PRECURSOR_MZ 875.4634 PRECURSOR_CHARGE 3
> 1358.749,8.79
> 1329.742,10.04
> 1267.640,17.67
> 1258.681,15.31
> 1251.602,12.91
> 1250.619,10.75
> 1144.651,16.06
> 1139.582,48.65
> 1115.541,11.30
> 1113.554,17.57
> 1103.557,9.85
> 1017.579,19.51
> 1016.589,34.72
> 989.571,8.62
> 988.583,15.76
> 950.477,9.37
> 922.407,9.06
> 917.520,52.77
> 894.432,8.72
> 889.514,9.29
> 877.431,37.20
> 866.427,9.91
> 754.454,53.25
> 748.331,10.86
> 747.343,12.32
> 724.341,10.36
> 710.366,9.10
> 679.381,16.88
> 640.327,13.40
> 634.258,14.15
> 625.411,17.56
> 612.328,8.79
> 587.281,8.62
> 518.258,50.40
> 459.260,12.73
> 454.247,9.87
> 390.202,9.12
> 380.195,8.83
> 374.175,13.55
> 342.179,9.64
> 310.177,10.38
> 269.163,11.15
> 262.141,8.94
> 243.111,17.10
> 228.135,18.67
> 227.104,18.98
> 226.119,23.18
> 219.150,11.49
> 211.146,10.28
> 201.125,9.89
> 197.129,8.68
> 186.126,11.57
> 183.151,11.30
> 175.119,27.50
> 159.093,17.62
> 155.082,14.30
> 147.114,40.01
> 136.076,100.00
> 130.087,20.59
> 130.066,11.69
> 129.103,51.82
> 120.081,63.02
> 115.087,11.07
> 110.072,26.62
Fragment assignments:
- y(1) +K, 147.114
- y(3)²⁺ +FV, 197.129
- y(9), 1139.582
- y(10) +Q, 1267.640
- b(5), 625.411
- b(6) +E, 754.454
- b(7) +Y, 917.520
- b(7)²⁺, 459.260
- b(8) +V, 1016.589
- b(9) +Q, 1144.651
- b(10) +N, 1258.681
- b(11)²⁺ +V, 679.381
- y(1)-H2O, 129.103
- y(1)-NH3, 130.087
- y(10)-NH3, 1250.619
- a(7), 889.514
- a(8), 988.583
- int(QP), 226.119
- int(PE), 227.104
- int(VQ), 228.135
- int(QN), 243.111
- int(VQN), 342.179
- int(PEF), 374.175
- int(ELF), 390.202
- int(PEFME), 634.258
- int(PEFMEL), 747.343
- Imm-F, 120.081
- Imm-Y, 136.076
Interpretation: REILLEYVQNVQPEFMELFVK - 99%
Theoretical neutral mass: 2623.3720 Da | Matched intensity: 60% | Backbone bonds with an ion: 10 of 20 | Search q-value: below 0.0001 | Residues whose order the peaks leave open: R1-L5, P13-L18, F19-V20

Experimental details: For digestion, trypsin was used. Spectra were acquired by HCD fragmentation.